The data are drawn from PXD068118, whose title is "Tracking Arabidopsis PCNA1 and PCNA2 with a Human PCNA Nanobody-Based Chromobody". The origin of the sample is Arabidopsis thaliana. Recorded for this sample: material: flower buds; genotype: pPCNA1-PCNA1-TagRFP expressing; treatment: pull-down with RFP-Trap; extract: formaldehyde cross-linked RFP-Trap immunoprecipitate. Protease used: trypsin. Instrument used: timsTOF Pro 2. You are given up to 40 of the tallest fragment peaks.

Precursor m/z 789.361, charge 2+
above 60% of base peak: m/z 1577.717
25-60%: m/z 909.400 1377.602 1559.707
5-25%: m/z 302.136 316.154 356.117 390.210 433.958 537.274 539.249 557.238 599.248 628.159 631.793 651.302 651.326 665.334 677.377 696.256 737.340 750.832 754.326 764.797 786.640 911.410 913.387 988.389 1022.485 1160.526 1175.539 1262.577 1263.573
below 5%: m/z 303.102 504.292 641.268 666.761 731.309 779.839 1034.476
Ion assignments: 390.210 -> y4; 537.274 -> y5 +F; 665.334 -> y6 +Q; 909.400 -> y8 +ED; 1022.485 -> y9 +I; 1175.539 -> y10 +H[+15.9949]; 1262.577 -> y11 +S; 631.793 -> y11^2+; 1377.602 -> y12 +D; 316.154 -> b3 +SLD; 913.387 -> b8; 737.340 -> y13-NH3^2+; 651.302 -> b6-H2O; 1577.717 -> prec; 356.117 -> internal-DSH[+15.9949]; 1263.573 -> y11 isotope
Interpretation: SLDSH[+15.9949]IEDQFASGR - very likely
Modifications: oxidation on H5
Formula: C65H100N20O26
Matched intensity: 61%
Bonds covered: 8 of 13
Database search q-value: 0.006
Observed mass: 1576.707 Da
Order not fixed by the main ion series: S1-L2, E7-D8, A11-R14